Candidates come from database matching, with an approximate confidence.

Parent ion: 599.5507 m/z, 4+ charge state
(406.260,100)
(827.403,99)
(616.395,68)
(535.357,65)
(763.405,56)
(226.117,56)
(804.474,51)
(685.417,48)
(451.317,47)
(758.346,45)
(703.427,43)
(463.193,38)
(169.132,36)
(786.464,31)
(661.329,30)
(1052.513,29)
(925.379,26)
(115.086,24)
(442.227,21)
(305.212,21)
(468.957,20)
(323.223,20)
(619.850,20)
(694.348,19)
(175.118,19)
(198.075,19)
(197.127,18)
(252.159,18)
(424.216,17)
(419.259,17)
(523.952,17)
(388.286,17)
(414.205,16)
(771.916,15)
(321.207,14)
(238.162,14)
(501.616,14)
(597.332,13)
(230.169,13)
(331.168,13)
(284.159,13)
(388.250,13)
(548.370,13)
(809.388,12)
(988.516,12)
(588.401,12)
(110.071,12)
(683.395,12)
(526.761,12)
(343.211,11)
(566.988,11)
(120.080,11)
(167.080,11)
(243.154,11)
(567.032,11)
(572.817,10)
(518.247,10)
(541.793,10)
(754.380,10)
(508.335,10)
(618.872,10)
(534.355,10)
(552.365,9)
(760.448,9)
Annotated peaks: int PV-28 at 169.132, y1 at 175.118, int PV at 197.127, int PQ at 226.117, int PVS at 284.159, cleaved tag at 305.212, y5^2 at 331.168, b1 at 406.260, y7-98^2 at 414.205, int TPQP at 424.216, int PVSGT at 442.227, y7^2 at 463.193, y9-98^2 at 526.761, a3 at 588.401, y5-64 at 597.332, b3 at 616.395, y5 at 661.329, b4-18 at 685.417, b4 at 703.427, b5-18 at 786.464, b5 at 804.474, y7-98 at 827.403, y7 at 925.379, y9-98 at 1052.513
Suggested sequence: (tmtpro)-TPISTPVSGTPQPS(ph)PM(ox)IER
Conf.: 90%
Mods: a TMTpro tag on the N-terminus, phosphorylation on S14 and oxidation on M16 | Bond coverage: 7 of 18 | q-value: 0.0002 | Stretches of unproven order: P2-I3, P6-Q12, P13-S14, P15-E18

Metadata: Sample details: fraction: 7. Digestion protease: trypsin. Precursors were fragmented using HCD.